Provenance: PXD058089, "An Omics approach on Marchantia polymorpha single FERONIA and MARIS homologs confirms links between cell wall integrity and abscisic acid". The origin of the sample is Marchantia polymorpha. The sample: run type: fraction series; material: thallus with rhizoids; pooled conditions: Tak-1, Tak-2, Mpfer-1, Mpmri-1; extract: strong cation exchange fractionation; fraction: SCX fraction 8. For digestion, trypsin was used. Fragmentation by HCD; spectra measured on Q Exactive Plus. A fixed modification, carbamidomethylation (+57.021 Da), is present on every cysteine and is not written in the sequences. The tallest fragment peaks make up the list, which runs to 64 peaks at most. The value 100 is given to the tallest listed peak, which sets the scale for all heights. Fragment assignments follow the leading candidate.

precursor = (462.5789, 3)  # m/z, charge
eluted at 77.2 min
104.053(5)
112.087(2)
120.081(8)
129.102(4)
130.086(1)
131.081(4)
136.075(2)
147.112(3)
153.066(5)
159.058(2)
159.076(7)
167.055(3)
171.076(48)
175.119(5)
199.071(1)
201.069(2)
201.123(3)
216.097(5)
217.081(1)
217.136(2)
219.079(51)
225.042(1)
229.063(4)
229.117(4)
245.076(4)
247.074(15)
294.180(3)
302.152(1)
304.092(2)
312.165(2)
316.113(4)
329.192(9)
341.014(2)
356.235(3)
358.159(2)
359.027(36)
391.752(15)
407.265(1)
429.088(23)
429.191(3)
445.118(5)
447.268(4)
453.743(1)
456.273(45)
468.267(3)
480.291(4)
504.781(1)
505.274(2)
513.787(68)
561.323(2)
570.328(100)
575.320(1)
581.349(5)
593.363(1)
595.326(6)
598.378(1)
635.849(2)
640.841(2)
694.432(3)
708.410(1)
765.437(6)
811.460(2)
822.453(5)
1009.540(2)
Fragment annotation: y1 175.119; y3 329.192; y5 598.378; y6++ 356.235; y7++ 391.752; y8++ 456.273; y9++ 513.787; y10++ 570.328; y11++ 635.849; b2 247.074; y3-NH3 312.165; y4-NH3 468.267; y5-NH3 581.349; y6-NH3 694.432; y8-H2O++ 447.268; y9-NH3 1009.540; y9-H2O++ 504.781; y9-NH3++ 505.274; y10-H2O++ 561.323; b2-H2O 229.063; a2 219.079; internal LD-CO 201.123; internal DE-CO 217.081; internal LD 229.117; internal DE 245.076; internal DEA 316.113; internal LDE 358.159; imm. M 104.053; imm. R-NH3 112.087
Candidate: DMLDEALLRPGR (confidence 0.99)
Monoisotopic mass: 1384.7133 Da; Mass error: +1.1 ppm; Explained intensity: 64%; Measured neutral mass: 1384.715 Da